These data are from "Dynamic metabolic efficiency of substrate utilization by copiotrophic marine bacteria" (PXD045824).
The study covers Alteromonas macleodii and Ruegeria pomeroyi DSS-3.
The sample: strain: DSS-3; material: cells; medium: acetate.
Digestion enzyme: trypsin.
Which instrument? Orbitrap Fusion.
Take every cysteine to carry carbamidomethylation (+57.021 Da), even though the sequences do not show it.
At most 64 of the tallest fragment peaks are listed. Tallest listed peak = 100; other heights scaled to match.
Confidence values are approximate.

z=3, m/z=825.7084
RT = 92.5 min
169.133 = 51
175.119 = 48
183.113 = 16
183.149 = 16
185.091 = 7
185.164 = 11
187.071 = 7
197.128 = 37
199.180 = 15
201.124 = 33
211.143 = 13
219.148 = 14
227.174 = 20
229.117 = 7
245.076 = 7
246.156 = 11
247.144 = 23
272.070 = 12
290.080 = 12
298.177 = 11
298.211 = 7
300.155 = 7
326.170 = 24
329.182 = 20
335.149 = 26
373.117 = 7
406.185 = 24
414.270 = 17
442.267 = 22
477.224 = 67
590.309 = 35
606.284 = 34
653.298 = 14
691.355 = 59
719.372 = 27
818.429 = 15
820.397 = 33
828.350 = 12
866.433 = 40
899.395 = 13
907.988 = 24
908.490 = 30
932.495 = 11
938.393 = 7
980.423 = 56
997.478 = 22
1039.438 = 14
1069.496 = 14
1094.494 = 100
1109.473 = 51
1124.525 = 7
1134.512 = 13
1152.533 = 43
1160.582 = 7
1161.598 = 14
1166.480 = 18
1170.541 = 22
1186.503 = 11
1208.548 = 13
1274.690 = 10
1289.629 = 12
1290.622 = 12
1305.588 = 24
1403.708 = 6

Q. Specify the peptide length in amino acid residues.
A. Length: 22 residues.

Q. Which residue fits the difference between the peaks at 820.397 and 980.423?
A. Gap: 160.026 | Match: cysteine (C) with carbamidomethylation | Residue mass: 160.031

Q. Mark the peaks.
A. 175.119 y(1) +R, 246.156 y(2) +A, 406.185 y(3) +C, 477.224 y(4) +A, 590.309 y(5) +I, 691.355 y(6) +T, 820.397 y(7) +E, 980.423 y(8) +C, 1109.473 y(9) +E, 1208.548 y(10) +V, 1305.588 y(11) +P, 653.298 y(11)(2+), 229.117 b(2) +EV, 828.350 b(7), 899.395 b(8) +A, 1069.496 b(10) +GL, 1170.541 b(11) +T, 938.393 b(9)-18, 1152.533 b(11)-18, 201.124 a(2), 169.133 int PV-28, 197.128 int PV, 245.076 int DE, 272.070 int EC-18, 290.080 int EC, 298.177 int TPV, 326.170 int PVE

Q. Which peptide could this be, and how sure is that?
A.
1. EVDEFAHAGLTPVECETIACAR 90%

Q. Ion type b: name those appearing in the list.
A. b2, b7, b8, b10 and b11.